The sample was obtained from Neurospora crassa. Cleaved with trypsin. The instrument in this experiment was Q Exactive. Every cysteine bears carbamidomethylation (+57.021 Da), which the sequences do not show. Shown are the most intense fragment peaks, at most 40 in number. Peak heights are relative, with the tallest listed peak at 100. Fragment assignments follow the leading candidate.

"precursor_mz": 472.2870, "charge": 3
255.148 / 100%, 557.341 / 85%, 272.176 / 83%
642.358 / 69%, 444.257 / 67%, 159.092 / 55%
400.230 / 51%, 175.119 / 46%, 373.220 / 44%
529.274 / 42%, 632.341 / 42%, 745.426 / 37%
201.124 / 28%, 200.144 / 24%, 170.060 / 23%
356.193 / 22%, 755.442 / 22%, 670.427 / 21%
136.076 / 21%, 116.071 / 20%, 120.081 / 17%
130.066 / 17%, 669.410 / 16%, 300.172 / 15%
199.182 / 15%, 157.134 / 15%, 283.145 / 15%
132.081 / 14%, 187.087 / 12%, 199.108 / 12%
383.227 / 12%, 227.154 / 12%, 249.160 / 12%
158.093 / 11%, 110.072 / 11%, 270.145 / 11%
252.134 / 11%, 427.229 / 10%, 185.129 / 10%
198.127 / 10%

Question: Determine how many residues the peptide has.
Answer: It has 13 residues.

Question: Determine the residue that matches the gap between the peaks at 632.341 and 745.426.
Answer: gap=113.085; residue=leucine or isoleucine (L/I); residue mass=113.084

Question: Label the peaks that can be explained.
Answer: y1 +R (175.119), y3 +PT (373.220), y4 +A (444.257), y5 +L (557.341), y6 +I (670.427), b6 (632.341), b7 +L (745.426), y1-NH3 (158.093), y3-NH3 (356.193), y4-NH3 (427.229), internal PTA-H2O (252.134), internal PTA (270.145), internal PTAL (383.227), imm Y (136.076)

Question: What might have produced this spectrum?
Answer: KAYPTALILAPTR, 0.99

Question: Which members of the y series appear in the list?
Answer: y1, y3, y4, y5 and y6.

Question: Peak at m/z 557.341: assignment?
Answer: Peak at m/z 557.341, assigned y5: the last 5 residues (LAPTR), charge 1+.